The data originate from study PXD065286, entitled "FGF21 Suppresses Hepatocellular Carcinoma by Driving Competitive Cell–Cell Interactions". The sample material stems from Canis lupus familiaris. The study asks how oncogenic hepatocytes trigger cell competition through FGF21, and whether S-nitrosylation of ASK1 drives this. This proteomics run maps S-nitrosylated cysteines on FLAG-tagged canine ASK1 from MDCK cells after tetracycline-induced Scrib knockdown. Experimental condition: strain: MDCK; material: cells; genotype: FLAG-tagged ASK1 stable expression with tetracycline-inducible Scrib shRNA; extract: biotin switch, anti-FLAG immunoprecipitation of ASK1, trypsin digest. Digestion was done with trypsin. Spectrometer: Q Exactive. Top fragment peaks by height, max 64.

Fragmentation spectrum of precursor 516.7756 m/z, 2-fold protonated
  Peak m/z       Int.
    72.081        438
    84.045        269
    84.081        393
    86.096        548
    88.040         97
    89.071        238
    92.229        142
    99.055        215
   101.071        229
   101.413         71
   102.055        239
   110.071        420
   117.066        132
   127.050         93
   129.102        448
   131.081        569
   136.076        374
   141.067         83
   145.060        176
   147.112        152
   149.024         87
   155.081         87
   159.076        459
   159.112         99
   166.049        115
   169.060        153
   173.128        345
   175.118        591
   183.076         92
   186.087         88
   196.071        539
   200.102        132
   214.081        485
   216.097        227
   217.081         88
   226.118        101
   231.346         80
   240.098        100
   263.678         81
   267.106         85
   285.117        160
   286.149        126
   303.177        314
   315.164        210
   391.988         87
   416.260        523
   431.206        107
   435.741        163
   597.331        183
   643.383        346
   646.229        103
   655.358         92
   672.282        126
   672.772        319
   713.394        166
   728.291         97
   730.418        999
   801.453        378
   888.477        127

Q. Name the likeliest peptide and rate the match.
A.
#1 GSSASQVLQR, 99%

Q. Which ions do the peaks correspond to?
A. 72.081 = imm V | 84.045 = imm Q-NH3 | 86.096 = imm L/I | 101.071 = imm Q | 117.066 = a2 | 127.050 = b2-H2O | 131.081 = SA-CO internal | 141.067 = SA-H2O internal | 145.060 = b2 | 159.076 = SA internal | 175.118 = y1 | 214.081 = b3-H2O | 216.097 = SQ internal | 285.117 = b4-H2O | 286.149 = y2-NH3 | 303.177 = y2 | 315.164 = SQV internal | 416.260 = y3 | 435.741 = y8-H2O++ | 643.383 = y5 | 713.394 = y6-NH3 | 730.418 = y6 | 801.453 = y7 | 888.477 = y8

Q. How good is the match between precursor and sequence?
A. Since the calculated m/z is 516.7753, the error works out to +0.7 ppm.

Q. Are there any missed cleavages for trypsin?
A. None present.

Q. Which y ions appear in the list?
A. y1, y2, y3, y5, y6, y7 and y8.